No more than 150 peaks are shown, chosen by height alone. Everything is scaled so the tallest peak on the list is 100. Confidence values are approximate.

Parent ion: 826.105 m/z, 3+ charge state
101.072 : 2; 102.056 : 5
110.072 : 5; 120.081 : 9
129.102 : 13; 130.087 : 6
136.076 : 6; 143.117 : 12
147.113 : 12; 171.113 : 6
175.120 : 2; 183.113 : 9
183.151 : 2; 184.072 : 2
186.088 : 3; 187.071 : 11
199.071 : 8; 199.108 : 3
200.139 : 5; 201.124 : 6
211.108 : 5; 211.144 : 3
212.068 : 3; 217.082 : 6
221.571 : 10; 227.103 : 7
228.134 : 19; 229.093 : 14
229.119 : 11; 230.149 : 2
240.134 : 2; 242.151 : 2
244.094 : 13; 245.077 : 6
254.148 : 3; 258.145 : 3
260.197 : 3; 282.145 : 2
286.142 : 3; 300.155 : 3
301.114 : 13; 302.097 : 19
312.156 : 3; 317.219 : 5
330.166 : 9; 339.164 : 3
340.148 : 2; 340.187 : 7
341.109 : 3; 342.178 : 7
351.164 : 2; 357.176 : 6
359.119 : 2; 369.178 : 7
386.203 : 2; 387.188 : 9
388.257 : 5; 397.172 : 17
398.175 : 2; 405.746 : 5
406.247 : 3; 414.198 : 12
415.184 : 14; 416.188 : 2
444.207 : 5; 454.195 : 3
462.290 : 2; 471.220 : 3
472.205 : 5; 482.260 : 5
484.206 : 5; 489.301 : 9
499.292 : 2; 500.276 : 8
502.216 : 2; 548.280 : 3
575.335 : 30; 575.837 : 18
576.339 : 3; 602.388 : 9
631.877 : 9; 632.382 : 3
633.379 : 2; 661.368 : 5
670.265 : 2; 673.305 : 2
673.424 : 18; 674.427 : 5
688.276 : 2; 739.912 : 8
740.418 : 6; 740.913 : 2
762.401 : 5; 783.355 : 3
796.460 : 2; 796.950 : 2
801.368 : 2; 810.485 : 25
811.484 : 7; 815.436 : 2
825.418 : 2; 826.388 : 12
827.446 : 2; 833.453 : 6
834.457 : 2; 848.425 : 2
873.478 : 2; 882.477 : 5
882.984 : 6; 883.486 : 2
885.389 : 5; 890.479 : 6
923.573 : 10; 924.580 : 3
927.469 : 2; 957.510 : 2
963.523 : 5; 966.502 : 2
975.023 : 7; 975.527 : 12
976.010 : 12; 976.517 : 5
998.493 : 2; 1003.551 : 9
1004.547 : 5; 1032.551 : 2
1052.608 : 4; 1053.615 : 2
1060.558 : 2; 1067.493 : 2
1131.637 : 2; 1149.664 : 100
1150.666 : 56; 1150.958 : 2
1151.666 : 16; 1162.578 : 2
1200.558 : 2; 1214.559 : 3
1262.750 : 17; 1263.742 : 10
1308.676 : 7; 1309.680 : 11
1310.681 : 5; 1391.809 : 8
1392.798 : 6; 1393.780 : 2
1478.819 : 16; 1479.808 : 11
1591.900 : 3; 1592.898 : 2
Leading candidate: INEGIGQ(+0.98)GDLSELPELHALTAGLK
P(correct): 0.90
Runners-up: -
Mods: deamidation on Q7
Elemental formula: C108H178N28O38
Explained intensity: 70%
From protein: Peroxisomal acyl-coenzyme A oxidase 1 (ACOX1, Q15067)
Precursor neutral mass: 2475.293 Da
Peak assignments: {"147.11": "y1", "260.20": "y2", "317.22": "y3", "388.26": "y4", "489.30": "y5", "602.39": "y6", "673.42": "y7", "810.49": "y8", "405.75": "y8^2+", "923.57": "y9", "462.29": "y9^2+", "1052.61": "y10", "1149.66": "y11", "575.34": "y11^2+", "1262.75": "y12", "631.88": "y12^2+", "1478.82": "y14", "739.91": "y14^2+", "1591.90": "y15", "796.46": "y15^2+", "882.48": "y17^2+", "1060.56": "y21^2+", "228.13": "b2", "357.18": "b3", "414.20": "b4", "885.39": "b9", "998.49": "b10", "1214.56": "b12", "129.10": "y1-H2O", "130.09": "y1-NH3", "873.48": "y17-H2O^2+", "966.50": "y19-H2O^2+", "211.11": "b2-NH3", "339.16": "b3-H2O", "340.15": "b3-NH3", "397.17": "b4-NH3", "1067.49": "b11-H2O", "200.14": "a2", "386.20": "a4", "143.12": "int GI-CO", "171.11": "int GI", "183.11": "int LS-H2O", "183.15": "int LP-CO", "187.07": "int EG", "199.07": "int SE-H2O", "199.11": "int PE-CO", "201.12": "int LS", "211.14": "int LP", "217.08": "int SE", "227.10": "int PE", "229.12": "int DL", "242.15": "int AGL", "244.09": "int NE", "282.15": "int EGI-H2O", "286.14": "int GDL", "300.16": "int EGI", "301.11": "int NEG", "302.10": "int Q(+0.98)GD", "312.16": "int LSE-H2O", "330.17": "int LSE", "340.19": "int ELP", "359.12": "int GQ(+0.98)GD", "415.18": "int Q(+0.98)GDL", "548.28": "int PELHA", "661.37": "int PELHAL", "102.06": "imm(E)", "110.07": "imm(H)", "398.18": "b4-NH3 isotope", "406.25": "y8^2+ isotope", "416.19": "int Q(+0.98)GDL isotope", "575.84": "y11^2+ isotope", "576.34": "y11^2+ 2nd isotope", "632.38": "y12^2+ isotope", "674.43": "y7 isotope", "740.42": "y14^2+ isotope", "740.91": "y14^2+ 2nd isotope", "811.48": "y8 isotope", "882.98": "y17^2+ isotope", "883.49": "y17^2+ 2nd isotope", "924.58": "y9 isotope", "1053.62": "y10 isotope", "1150.67": "y11 isotope", "1151.67": "y11 2nd isotope", "1592.90": "y15 isotope"}

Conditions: Sample: Homo sapiens. Sample conditions: material: liver tissue; method: LC-MS/MS, Q Exactive HF. The proteins underwent trypsin digestion. Dissociation method: HCD.